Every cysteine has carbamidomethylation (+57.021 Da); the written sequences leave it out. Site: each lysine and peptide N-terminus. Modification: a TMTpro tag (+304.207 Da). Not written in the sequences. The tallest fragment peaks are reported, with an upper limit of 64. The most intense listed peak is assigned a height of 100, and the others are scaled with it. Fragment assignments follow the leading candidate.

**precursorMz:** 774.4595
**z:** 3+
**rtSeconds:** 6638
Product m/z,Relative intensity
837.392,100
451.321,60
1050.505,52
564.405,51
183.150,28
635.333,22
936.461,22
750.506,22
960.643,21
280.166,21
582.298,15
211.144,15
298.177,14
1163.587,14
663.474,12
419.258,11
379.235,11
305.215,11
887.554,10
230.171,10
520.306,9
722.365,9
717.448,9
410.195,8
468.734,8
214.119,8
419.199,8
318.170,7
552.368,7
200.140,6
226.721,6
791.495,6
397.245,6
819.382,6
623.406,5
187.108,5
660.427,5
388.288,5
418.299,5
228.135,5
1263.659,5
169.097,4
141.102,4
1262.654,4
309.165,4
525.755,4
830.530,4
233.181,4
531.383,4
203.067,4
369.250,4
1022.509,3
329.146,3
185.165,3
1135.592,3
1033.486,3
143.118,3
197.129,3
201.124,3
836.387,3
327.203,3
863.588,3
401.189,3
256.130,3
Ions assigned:
169.097,int SV-H2O
183.150,int PL-CO
187.108,int SV
197.129,int VP
200.140,int NL-CO
201.124,int LS
203.067,int DS
211.144,int PL
214.119,int VN
228.135,int NL
280.166,int PLS-H2O
298.177,int PLS
305.215,cleaved tag
327.203,int VNL
329.146,int DVN
397.245,int VPLS
419.258,b1
451.321,y1
520.306,b2
564.405,y2
635.333,b3
663.474,y3
722.365,b4
750.506,y4
791.495,y12-H2O^2
819.382,b5-H2O
837.392,b5
863.588,y5
936.461,b6
960.643,y6
1022.509,a7
1033.486,b7-NH3
1050.505,b7
1135.592,a8
1163.587,b8
1262.654,b9
1263.659,b9 isotope
Assignment: NTDSDVNLVVPLSVIK
Probability correct: 0.99
Alternative assignments: -
PTMs: only the fixed ones | Chemical formula: C91[13C]14H179N21[15N]4O32 | Precursor mass error: +2.9 ppm | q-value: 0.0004 | Protein's organism: Rattus norvegicus
Likely interfering peptide: LLEGIGLESLDSPAATK (3+), giving b2 531.383, y2 552.368, y3 623.406, b3 660.427, b4 717.448, b5 830.530, b6 887.554

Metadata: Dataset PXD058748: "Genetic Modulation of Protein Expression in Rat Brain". The sample was sourced from Rattus norvegicus. Sample conditions: material: whole brain. Proteolysis: trypsin. Instrument: Orbitrap Fusion, HCD.